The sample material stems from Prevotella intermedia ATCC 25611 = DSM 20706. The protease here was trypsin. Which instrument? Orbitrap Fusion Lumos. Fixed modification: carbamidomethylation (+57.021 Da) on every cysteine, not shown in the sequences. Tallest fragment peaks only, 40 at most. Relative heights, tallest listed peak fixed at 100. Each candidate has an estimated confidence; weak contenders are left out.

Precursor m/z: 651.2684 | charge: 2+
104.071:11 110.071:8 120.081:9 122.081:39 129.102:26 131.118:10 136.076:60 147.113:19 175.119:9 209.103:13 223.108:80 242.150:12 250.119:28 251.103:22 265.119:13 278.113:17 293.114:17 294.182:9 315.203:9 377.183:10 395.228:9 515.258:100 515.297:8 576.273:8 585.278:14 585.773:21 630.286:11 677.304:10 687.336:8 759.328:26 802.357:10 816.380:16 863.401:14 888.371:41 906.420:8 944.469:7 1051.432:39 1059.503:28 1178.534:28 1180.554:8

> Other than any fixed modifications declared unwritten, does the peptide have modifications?
No modification to report.

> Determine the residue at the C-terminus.
That is arginine (R).

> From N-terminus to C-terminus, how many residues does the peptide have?
10 residues.

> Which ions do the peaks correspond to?
136.076 is immonium Y, 175.119 is y1, 223.108 is a2, 251.103 is b2, 265.119 is internal YE-CO, 293.114 is internal YE, 515.258 is y4, 630.286 is y5, 759.328 is y6, 888.371 is y7, 1051.432 is y8

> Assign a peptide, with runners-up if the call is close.
SYYEEDPENR
Probability correct: 99%

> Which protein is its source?
NADH dehydrogenase (Ubiquinone) chain L (D2S45_03365, A0A0T7APS5), residues 490 to 499; the same sequence is also encoded elsewhere (other genes: 12).

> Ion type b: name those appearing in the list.
b2.

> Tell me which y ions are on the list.
y1, y4, y5, y6, y7 and y8.

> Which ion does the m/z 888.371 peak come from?
m/z 888.371 corresponds to y7, i.e. the last 7 residues (EEDPENR), charge 1+.